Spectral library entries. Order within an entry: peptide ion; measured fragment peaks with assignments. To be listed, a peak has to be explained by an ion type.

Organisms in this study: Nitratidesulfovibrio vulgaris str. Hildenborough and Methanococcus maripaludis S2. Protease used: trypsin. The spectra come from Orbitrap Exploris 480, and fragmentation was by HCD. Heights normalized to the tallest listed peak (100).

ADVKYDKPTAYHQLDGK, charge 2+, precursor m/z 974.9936
m/z 129.102 intensiteit 100 (y1-H2O)
m/z 204.135 intensiteit 14 (y2)
m/z 228.171 intensiteit 19 (int(VK))
m/z 286.140 intensiteit 9 (b3)
m/z 319.162 intensiteit 18 (y3)
m/z 407.194 intensiteit 9 (int(KYD))
m/z 414.237 intensiteit 16 (b4)
m/z 432.246 intensiteit 22 (y4)
m/z 506.262 intensiteit 11 (int(DVKY))
m/z 535.290 intensiteit 8 (int(KYDK))
m/z 542.289 intensiteit 8 (y5-H2O)
m/z 543.279 intensiteit 9 (y5-NH3)
m/z 549.306 intensiteit 5 (a5)
m/z 559.286 intensiteit 11 (b5-H2O)
m/z 560.302 intensiteit 20 (y5)
m/z 577.299 intensiteit 34 (b5)
m/z 692.326 intensiteit 48 (b6)
m/z 697.363 intensiteit 29 (y6)
m/z 759.375 intensiteit 14 (b13²⁺)
m/z 768.377 intensiteit 8 (y13²⁺)
m/z 768.882 intensiteit 9 (y13²⁺ isotope)
m/z 815.921 intensiteit 10 (b14²⁺)
m/z 816.423 intensiteit 11 (b14²⁺ isotope)
m/z 820.421 intensiteit 27 (b7)
m/z 832.426 intensiteit 22 (y14²⁺)
m/z 832.929 intensiteit 25 (y14²⁺ isotope)
m/z 860.428 intensiteit 14 (y7)
m/z 873.436 intensiteit 47 (b15²⁺)
m/z 881.965 intensiteit 53 (y15²⁺)
m/z 882.463 intensiteit 72 (y15²⁺ isotope)
m/z 901.944 intensiteit 7 (b16²⁺)
m/z 931.464 intensiteit 8 (y8)
m/z 965.989 intensiteit 23 (p-H2O²⁺)
m/z 966.488 intensiteit 49 (p-NH3²⁺)
m/z 1089.550 intensiteit 6 (b10)
m/z 1111.561 intensiteit 10 (y10-H2O)
m/z 1112.549 intensiteit 9 (y10-NH3)
m/z 1129.566 intensiteit 91 (y10)
m/z 1252.623 intensiteit 11 (b11)
m/z 1257.662 intensiteit 32 (y11)
m/z 1372.691 intensiteit 29 (y12)
m/z 1389.685 intensiteit 12 (b12)
m/z 1390.681 intensiteit 14 (b12 isotope)
m/z 1517.742 intensiteit 10 (b13)
m/z 1518.733 intensiteit 12 (y13-NH3)
m/z 1535.751 intensiteit 26 (y13)
Conf.: almost certain, 99%

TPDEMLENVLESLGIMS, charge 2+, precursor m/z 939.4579
m/z 102.056 intensiteit 9 (immonium E)
m/z 104.053 intensiteit 37 (immonium M)
m/z 171.114 intensiteit 9 (a2)
m/z 173.130 intensiteit 7 (int(SL-CO))
m/z 201.125 intensiteit 12 (int(SL))
m/z 217.138 intensiteit 7 (int(ML-CO))
m/z 219.081 intensiteit 9 (y2-H2O)
m/z 237.091 intensiteit 53 (y2)
m/z 243.135 intensiteit 14 (int(LE))
m/z 245.133 intensiteit 7 (int(ML))
m/z 258.146 intensiteit 17 (int(SLG))
m/z 284.198 intensiteit 14 (int(LGI))
m/z 312.156 intensiteit 22 (int(LES-H2O))
m/z 330.168 intensiteit 7 (int(LES))
m/z 371.230 intensiteit 8 (int(SLGI))
m/z 387.189 intensiteit 9 (int(ESLG))
m/z 443.179 intensiteit 11 (b4)
m/z 574.218 intensiteit 12 (b5)
m/z 586.256 intensiteit 7 (int(PDEML))
m/z 687.300 intensiteit 16 (b6)
m/z 715.302 intensiteit 10 (int(PDEMLE))
m/z 816.338 intensiteit 19 (b7)
m/z 930.385 intensiteit 32 (b8)
m/z 1011.459 intensiteit 8 (b9-H2O)
m/z 1012.427 intensiteit 26 (b9-NH3)
m/z 1029.460 intensiteit 100 (b9)
m/z 1142.547 intensiteit 30 (b10)
m/z 1271.595 intensiteit 21 (b11)
m/z 1340.611 intensiteit 38 (b12-H2O)
m/z 1358.627 intensiteit 19 (b12)
m/z 1510.716 intensiteit 8 (b14-H2O)
m/z 1528.735 intensiteit 11 (b14)
Conf.: almost certain, 98%

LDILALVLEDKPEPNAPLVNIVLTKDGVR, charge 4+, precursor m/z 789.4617
m/z 175.120 intensiteit 33 (y1)
m/z 201.124 intensiteit 27 (a2)
m/z 229.120 intensiteit 57 (b2)
m/z 331.211 intensiteit 42 (y3)
m/z 342.204 intensiteit 100 (b3)
m/z 455.287 intensiteit 24 (b4)
m/z 526.327 intensiteit 67 (b5)
m/z 639.420 intensiteit 32 (b6)
m/z 675.380 intensiteit 45 (y6)
m/z 712.447 intensiteit 49 (y13²⁺)
m/z 768.766 intensiteit 23 (y21³⁺)
m/z 806.464 intensiteit 49 (y22³⁺)
m/z 839.482 intensiteit 55 (y23³⁺)
m/z 853.505 intensiteit 74 (y16²⁺)
m/z 877.180 intensiteit 32 (y24³⁺)
m/z 887.538 intensiteit 84 (y8)
m/z 900.853 intensiteit 41 (y25³⁺)
m/z 966.555 intensiteit 76 (y18²⁺)
m/z 1114.660 intensiteit 67 (y10)
m/z 1209.187 intensiteit 27 (y22²⁺)
m/z 1423.849 intensiteit 31 (y13)
Conf.: almost certain, 99%

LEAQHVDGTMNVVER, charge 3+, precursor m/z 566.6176
m/z 102.056 intensiteit 26 (immonium E)
m/z 104.053 intensiteit 57 (immonium M)
m/z 110.072 intensiteit 59 (immonium H)
m/z 175.120 intensiteit 72 (y1)
m/z 215.140 intensiteit 81 (a2)
m/z 243.135 intensiteit 38 (b2)
m/z 304.163 intensiteit 21 (y2)
m/z 337.162 intensiteit 29 (int(AQH))
m/z 403.232 intensiteit 80 (y3)
m/z 502.303 intensiteit 45 (y4)
m/z 616.345 intensiteit 100 (y5)
m/z 628.809 intensiteit 50 (y11²⁺)
m/z 728.356 intensiteit 40 (y13²⁺)
m/z 747.387 intensiteit 34 (y6)
m/z 783.871 intensiteit 27 (y14-H2O²⁺)
m/z 792.880 intensiteit 40 (y14²⁺)
m/z 905.456 intensiteit 36 (y8)
m/z 933.446 intensiteit 27 (b9-H2O)
m/z 951.461 intensiteit 28 (b9)
m/z 1020.481 intensiteit 76 (y9)
m/z 1119.548 intensiteit 44 (y10)
m/z 1256.618 intensiteit 16 (y11)
Conf.: almost certain, 99%

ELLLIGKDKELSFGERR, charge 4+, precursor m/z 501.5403
m/z 102.056 intensiteit 5 (a1)
m/z 120.081 intensiteit 9 (immonium F)
m/z 166.114 intensiteit 9 (y2²⁺)
m/z 175.120 intensiteit 7 (y1)
m/z 186.124 intensiteit 7 (int(GK))
m/z 199.181 intensiteit 35 (int(LL-CO))
m/z 215.140 intensiteit 37 (a2)
m/z 225.125 intensiteit 6 (b2-H2O)
m/z 227.176 intensiteit 15 (int(LL))
m/z 243.134 intensiteit 14 (b2)
m/z 338.210 intensiteit 14 (b3-H2O)
m/z 356.219 intensiteit 4 (b3)
m/z 376.197 intensiteit 4 (y6²⁺)
m/z 429.245 intensiteit 3 (int(GKDK))
m/z 432.739 intensiteit 16 (y7²⁺)
m/z 441.005 intensiteit 3 (y15⁴⁺)
m/z 441.257 intensiteit 4 (y15⁴⁺ isotope)
m/z 451.293 intensiteit 7 (b4-H2O)
m/z 455.583 intensiteit 10 (y11³⁺)
m/z 474.590 intensiteit 88 (y12³⁺)
m/z 490.243 intensiteit 3 (int(FGER))
m/z 497.036 intensiteit 10 (p-H2O⁴⁺)
m/z 512.285 intensiteit 100 (y13³⁺)
m/z 549.979 intensiteit 70 (y14³⁺)
m/z 561.311 intensiteit 24 (y9²⁺)
m/z 587.675 intensiteit 39 (y15³⁺)
m/z 610.306 intensiteit 4 (y10-NH3²⁺)
m/z 618.823 intensiteit 41 (y10²⁺)
m/z 625.368 intensiteit 3 (y16³⁺)
m/z 682.873 intensiteit 8 (y11²⁺)
m/z 702.369 intensiteit 4 (y12-H2O²⁺)
m/z 711.382 intensiteit 96 (y12²⁺)
m/z 759.411 intensiteit 4 (y13-NH3²⁺)
m/z 767.924 intensiteit 39 (y13²⁺)
m/z 824.461 intensiteit 5 (y14²⁺)
Conf.: almost certain, 99%